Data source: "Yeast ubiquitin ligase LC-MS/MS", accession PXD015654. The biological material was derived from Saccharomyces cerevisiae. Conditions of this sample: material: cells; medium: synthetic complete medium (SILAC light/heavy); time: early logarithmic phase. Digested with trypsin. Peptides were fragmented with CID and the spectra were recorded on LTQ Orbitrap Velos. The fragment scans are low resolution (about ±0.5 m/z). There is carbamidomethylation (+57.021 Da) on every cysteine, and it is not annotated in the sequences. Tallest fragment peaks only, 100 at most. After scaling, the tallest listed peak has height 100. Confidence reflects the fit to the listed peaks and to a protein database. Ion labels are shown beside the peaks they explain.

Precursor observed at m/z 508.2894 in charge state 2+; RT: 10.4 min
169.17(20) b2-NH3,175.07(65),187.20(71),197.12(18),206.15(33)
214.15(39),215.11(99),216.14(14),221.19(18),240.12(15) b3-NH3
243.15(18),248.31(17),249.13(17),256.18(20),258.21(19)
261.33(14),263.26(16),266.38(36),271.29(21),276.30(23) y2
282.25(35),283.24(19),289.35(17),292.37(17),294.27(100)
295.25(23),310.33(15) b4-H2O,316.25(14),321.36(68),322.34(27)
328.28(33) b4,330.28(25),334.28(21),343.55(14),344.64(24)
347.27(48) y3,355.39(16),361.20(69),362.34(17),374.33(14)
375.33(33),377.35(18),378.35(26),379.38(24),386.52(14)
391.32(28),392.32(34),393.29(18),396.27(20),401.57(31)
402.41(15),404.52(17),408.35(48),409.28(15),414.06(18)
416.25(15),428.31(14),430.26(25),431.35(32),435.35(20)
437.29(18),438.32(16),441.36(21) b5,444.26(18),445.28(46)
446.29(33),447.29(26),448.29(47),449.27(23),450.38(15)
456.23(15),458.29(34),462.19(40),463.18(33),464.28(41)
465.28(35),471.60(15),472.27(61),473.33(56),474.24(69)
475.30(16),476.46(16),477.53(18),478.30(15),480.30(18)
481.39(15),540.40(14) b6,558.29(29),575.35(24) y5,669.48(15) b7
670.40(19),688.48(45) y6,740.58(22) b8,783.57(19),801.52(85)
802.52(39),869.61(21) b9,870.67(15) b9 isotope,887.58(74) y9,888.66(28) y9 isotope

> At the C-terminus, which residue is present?
Lysine (K)

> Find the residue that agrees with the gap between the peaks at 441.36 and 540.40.
The gap comes to 99.04. The residue that fits is valine (V), residue mass 99.07.

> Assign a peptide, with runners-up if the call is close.
KGAAIVEAEK - 90%